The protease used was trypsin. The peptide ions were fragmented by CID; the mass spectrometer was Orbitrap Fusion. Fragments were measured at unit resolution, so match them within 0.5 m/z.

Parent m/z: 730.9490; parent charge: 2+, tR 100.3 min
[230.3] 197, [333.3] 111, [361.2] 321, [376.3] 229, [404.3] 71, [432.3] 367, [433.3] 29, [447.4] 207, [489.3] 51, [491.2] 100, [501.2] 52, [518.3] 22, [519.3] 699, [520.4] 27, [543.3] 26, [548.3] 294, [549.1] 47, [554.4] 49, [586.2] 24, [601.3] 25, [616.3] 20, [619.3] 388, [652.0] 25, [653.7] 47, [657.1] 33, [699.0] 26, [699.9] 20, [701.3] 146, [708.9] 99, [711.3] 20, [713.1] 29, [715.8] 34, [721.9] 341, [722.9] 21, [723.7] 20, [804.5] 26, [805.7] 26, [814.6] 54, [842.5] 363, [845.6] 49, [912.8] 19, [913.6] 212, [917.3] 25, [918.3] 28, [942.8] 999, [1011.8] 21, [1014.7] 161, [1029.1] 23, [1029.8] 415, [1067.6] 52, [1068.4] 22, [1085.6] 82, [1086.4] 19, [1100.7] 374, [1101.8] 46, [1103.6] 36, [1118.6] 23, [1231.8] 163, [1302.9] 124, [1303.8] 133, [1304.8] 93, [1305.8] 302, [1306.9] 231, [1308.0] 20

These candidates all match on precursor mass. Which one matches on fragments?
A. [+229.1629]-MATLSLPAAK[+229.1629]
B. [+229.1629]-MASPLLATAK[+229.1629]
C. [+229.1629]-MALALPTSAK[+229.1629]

B
Match counts for b and y ions: 9 for A, 16 for B and 10 for C.

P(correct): 0.99
What each peak is: 333.3 is a1; 361.2 is b1; 376.3 is y1; 404.3 is a2; 432.3 is b2; 433.3 is b2 13C; 447.4 is y2; 491.2 is a3; 501.2 is b3-H2O; 519.3 is b3; 520.4 is b3 13C; 548.3 is y3; 616.3 is b4; 619.3 is y4; 711.3 is b5-H2O; 721.9 is prec-H2O++; 814.6 is a6; 842.5 is b6; 845.6 is y6; 913.6 is b7; 942.8 is y7; 1011.8 is y8-H2O; 1014.7 is b8; 1029.8 is y8; 1067.6 is b9-H2O; 1068.4 is b9-H2O 13C; 1085.6 is b9; 1086.4 is b9 13C; 1100.7 is y9; 1101.8 is y9 13C